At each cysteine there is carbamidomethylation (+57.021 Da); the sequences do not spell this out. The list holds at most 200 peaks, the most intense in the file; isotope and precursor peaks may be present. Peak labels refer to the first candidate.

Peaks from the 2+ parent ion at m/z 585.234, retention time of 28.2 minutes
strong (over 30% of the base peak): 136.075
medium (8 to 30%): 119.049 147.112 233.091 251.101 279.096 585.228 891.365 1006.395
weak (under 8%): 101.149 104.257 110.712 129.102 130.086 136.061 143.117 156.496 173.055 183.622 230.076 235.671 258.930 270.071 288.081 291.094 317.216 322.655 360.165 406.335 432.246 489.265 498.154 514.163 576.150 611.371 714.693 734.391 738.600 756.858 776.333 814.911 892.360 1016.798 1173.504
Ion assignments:
  136.075 imm. Y
  891.365 y9
  1006.395 y10
  279.096 b2
  147.112 y1
  251.101 a2
  585.228 prec²⁺
  317.216 y3
  130.086 y1-NH3
  892.360 y9 isotope
  288.081 internal DDG
  776.333 y8
  489.265 y5
  129.102 y1-H2O
  230.076 internal GDG
  173.055 internal DG
  360.165 y7²⁺
  432.246 y4
First choice: YDDGDDGDGIK (99%)
Elemental formula: C47H68N12O23; Matched intensity: 73%; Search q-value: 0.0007; Precursor neutral mass: 1168.453 Da; Order taken from the database: G9-I10

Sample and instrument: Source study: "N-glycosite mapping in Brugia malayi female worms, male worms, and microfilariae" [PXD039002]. The sample comes from Brugia malayi. Sample conditions: material: whole worms; time: adult female; treatment: PNGase F deglycosylation in 18O water; extract: total tryptic peptides (no enrichment). The peptides come from proteins digested with trypsin. Tandem mass spectra were obtained on Q Exactive by means of HCD fragmentation.